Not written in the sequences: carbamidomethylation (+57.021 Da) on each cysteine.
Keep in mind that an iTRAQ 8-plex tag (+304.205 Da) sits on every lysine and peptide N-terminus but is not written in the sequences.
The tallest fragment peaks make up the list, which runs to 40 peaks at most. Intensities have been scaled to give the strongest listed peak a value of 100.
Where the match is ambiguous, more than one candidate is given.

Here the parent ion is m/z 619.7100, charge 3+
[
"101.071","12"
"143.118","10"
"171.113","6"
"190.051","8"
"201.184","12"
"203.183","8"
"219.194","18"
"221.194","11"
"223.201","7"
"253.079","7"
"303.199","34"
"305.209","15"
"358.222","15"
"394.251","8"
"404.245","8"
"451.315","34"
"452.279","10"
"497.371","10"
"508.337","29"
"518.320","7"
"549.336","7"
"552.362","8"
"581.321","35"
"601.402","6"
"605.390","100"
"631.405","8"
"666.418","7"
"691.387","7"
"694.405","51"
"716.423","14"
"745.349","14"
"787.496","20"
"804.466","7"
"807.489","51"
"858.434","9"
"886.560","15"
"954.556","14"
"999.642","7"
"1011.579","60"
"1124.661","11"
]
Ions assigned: 451.315 [y1], 508.337 [y2], 605.390 [y3], 303.199 [y3 2+], 452.279 [b1], 581.321 [b2], 694.405 [b3], 807.489 [b4], 954.556 [b5], 1011.579 [b6], 1124.661 [b7], 716.423 [y4-NH3], 143.118 [int(GI-CO)], 171.113 [int(GI)], 101.071 [immonium Q], 305.209 [whole tag]
Best candidate: FEILFGIQPGK (confident, 99%)
Mods: only the fixed ones
Formula: C75[13C]14H141N19[15N]2O21
Calculated monoisotopic mass: 1856.1021 Da
Precursor mass error: +3.2 ppm
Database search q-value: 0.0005
Residues the ladder does not order: none

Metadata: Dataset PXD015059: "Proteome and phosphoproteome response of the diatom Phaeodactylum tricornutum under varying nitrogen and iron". The analysed material came from Phaeodactylum tricornutum. The sample: material: cells. Proteolysis was carried out with trypsin. Note that the instrument was LTQ Orbitrap Velos.